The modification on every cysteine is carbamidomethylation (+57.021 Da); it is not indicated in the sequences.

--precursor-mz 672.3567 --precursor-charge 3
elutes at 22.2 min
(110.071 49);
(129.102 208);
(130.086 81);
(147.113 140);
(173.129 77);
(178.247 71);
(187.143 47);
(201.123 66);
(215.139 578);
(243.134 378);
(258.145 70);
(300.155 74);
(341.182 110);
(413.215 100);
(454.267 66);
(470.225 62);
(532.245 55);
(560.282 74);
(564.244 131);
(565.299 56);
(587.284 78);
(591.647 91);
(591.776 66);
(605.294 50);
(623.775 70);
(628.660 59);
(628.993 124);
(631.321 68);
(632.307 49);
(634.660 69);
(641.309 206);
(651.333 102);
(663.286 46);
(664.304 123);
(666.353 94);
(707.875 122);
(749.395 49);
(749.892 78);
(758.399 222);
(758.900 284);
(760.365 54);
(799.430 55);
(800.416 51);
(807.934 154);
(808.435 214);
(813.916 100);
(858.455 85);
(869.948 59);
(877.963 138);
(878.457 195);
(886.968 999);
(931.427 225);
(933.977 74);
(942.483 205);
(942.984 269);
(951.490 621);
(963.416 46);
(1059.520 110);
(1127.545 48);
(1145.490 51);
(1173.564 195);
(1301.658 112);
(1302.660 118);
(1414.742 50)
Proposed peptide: IEGTVTIKNKGNEAFHEK
Posterior probability: 99%
Mods: none; Formula: C88H143N25O29; Calculated monoisotopic mass: 2014.0484 Da; Precursor mass error: -0.0 ppm; Matched intensity: 79%; Backbone bonds with an ion: 15 of 17
Assigned peaks:
(110.071 49) immonium H;
(129.102 208) y1-H2O;
(130.086 81) y1-NH3;
(147.113 140) y1;
(173.129 77) int TV-CO;
(178.247 71) ?;
(187.143 47) ?;
(201.123 66) int TV;
(215.139 578) a2;
(243.134 378) b2;
(258.145 70) y2-H2O;
(300.155 74) b3;
(341.182 110) ?;
(413.215 100) y3;
(454.267 66) ?;
(470.225 62) ?;
(532.245 55) ?;
(560.282 74) y4;
(564.244 131) ?;
(565.299 56) ?;
(587.284 78) y10^2+;
(591.647 91) y16^3+;
(591.776 66) ?;
(605.294 50) ?;
(623.775 70) ?;
(628.660 59) ?;
(628.993 124) ?;
(631.321 68) y5;
(632.307 49) ?;
(634.660 69) y17^3+;
(641.309 206) ?;
(651.333 102) y11^2+;
(663.286 46) ?;
(664.304 123) ?;
(666.353 94) prec-H2O^3+;
(707.875 122) y12^2+;
(749.395 49) y13-H2O^2+;
(749.892 78) y13-NH3^2+;
(758.399 222) y13^2+;
(758.900 284) y13^2+ isotope;
(760.365 54) y6;
(799.430 55) ?;
(800.416 51) ?;
(807.934 154) y14^2+;
(808.435 214) y14^2+ isotope;
(813.916 100) ?;
(858.455 85) y15^2+;
(869.948 59) ?;
(877.963 138) y16-H2O^2+;
(878.457 195) y16-NH3^2+;
(886.968 999) y16^2+;
(931.427 225) y8;
(933.977 74) ?;
(942.483 205) y17-H2O^2+;
(942.984 269) y17-NH3^2+;
(951.490 621) y17^2+;
(963.416 46) ?;
(1059.520 110) y9;
(1127.545 48) ?;
(1145.490 51) ?;
(1173.564 195) y10;
(1301.658 112) y11;
(1302.660 118) y11 isotope;
(1414.742 50) y12

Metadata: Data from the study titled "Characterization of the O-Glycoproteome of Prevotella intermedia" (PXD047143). Derived from Prevotella intermedia ATCC 25611 = DSM 20706. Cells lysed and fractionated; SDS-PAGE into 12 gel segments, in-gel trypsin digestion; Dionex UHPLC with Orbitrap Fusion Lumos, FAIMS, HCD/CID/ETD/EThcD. The sample: strain: ATCC 25611. Proteolytic enzyme: trypsin. Acquired on Orbitrap Fusion Lumos.